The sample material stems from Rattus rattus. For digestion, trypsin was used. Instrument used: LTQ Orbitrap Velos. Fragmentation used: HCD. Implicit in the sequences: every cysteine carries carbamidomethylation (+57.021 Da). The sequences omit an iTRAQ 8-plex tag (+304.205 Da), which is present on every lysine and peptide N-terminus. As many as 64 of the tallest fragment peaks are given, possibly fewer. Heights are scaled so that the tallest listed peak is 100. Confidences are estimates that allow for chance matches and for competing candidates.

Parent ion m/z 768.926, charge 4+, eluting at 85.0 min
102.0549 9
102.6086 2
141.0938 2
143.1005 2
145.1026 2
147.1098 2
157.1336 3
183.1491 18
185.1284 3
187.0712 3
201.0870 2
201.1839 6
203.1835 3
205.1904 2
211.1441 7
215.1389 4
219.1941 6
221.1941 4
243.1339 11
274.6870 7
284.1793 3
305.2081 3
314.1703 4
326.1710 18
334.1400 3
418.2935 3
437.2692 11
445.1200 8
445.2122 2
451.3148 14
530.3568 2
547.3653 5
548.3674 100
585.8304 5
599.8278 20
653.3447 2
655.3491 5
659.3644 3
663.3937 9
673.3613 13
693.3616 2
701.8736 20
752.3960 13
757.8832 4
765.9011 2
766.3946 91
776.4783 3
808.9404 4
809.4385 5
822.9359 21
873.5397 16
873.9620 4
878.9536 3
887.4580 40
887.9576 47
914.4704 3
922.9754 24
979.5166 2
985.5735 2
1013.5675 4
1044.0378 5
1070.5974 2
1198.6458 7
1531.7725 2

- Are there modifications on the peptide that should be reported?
  Nope.

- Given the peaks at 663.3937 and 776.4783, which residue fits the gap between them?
  The observed gap, 113.0846, agrees with the residue mass of leucine or isoleucine (L/I), 113.0841.

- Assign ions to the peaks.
  548.3674  y2+
766.3946  b10++
887.9576  b12++ isotope
887.4580  b12++
922.9754  b13++
822.9359  b11++
599.8278  b7++
701.8736  b9++
183.1491  internal LP-CO
326.1710  internal PID
873.5397  y5+
451.3148  y1+
673.3613  b8++
243.1339  internal EI
437.2692  y5++
663.3937  y3+
102.0549  imm E
211.1441  internal LP
1198.6458  b7+
274.6870  y2++
1044.0378  b15++
314.1703  internal IEA
1013.5675  b5+
215.1389  internal EI-CO
757.8832  b10-NH3++
418.2935  b1+
157.1336  internal AI-CO
878.9536  b12-NH3++
334.1400  internal FGE
305.2081  whole tag
185.1284  internal AI
187.0712  internal GE
914.4704  b13-NH3++
776.4783  y4+
201.0870  internal EA
979.5166  b14++
1531.7725  b10+
530.3568  y2-H2O+
693.3616  b9-NH3++
1070.5974  b6+
985.5735  a5+

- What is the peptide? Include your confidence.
  IREYFGQFGEIEAIELPIDPK [0.99]